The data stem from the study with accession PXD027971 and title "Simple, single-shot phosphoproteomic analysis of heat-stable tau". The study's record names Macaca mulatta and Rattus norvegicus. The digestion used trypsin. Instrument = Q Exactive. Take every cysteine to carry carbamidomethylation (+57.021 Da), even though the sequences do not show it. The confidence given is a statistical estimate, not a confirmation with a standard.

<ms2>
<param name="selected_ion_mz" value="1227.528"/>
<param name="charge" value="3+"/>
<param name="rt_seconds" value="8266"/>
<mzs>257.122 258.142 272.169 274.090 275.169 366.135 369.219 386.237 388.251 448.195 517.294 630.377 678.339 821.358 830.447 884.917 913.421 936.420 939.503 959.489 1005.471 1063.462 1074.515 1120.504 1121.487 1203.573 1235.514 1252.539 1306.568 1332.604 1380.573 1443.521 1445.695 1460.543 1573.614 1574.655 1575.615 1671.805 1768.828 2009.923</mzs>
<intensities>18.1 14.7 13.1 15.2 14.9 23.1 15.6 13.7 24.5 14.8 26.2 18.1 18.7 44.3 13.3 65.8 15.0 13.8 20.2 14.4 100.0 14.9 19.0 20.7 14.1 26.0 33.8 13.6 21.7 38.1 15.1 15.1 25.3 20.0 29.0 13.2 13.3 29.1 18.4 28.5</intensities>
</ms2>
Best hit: VENM(+15.99)DIS(+79.97)DEEDGGALPSGPPELEEDEAELELQK
Conf.: probable
Next best: n/a
Modified residues: oxidation on M4 and phosphorylation on S7
Theoretical neutral mass: 3679.5496 Da
Share of listed intensity explained: 58%
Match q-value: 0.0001
Protein match: U4/U6.U5 tri-snRNP-associated protein 1 (Sart1, Q5XIW8)
Position in protein: 475-507
Organism: Rattus norvegicus
Marked peaks:
  258.14 y2-NH3
  275.17 y2
  388.25 y3
  517.29 y4
  630.38 y5
  830.45 y7
  884.92 y15^2
  913.42 y16^2
  959.49 y8
  1005.47 y18^2
  1074.52 y9
  1203.57 y10
  1332.60 y11
  1445.70 y12
  1460.54 b14-H3PO4
  1573.61 b15-H3PO4
  1671.81 y14
  1768.83 y15
  2009.92 y18